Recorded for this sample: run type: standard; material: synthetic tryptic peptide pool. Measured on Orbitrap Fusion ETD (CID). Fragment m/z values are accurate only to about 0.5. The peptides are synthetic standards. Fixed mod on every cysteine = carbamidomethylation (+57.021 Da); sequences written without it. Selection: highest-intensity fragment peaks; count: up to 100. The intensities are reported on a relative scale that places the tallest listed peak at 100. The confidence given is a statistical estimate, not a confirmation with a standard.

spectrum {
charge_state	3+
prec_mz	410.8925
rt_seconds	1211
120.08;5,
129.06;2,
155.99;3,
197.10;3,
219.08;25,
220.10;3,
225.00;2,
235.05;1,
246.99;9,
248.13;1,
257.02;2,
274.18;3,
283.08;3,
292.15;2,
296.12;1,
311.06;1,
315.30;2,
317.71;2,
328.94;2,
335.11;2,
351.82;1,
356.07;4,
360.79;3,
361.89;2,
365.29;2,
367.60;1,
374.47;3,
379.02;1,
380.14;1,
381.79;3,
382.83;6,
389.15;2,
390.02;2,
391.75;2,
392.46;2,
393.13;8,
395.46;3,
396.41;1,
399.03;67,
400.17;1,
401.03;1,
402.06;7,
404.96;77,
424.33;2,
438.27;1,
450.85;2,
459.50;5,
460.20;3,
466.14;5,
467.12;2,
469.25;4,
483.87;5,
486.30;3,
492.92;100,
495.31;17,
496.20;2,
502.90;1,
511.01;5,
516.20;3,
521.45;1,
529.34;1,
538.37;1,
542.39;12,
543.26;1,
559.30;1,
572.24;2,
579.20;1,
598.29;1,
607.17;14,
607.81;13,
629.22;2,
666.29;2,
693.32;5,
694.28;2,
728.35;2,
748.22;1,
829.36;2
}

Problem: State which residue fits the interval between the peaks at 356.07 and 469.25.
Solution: Taking the difference yields 113.18, in agreement with leucine or isoleucine (L/I), residue mass 113.08.

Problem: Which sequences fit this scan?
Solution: FVYKSHLVTH [99%]

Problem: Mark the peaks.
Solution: y1+ at 155.99; a2+ at 219.08; b2+ at 246.99; y3+ at 356.07; b6++ at 381.79; parent-H2O+++ at 404.96; y4+ at 469.25; y8++ at 492.92; y9++ at 542.39; b5-H2O+ at 607.17; y6+ at 693.32; y6+ isotope at 694.28

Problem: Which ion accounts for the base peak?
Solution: The ion observed at m/z 492.92 is y8++. It represents the last 8 residues (YKSHLVTH), charge 2+.

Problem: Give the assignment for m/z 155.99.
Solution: Peak at m/z 155.99, assigned y1+: the last residue (H), charge 1+.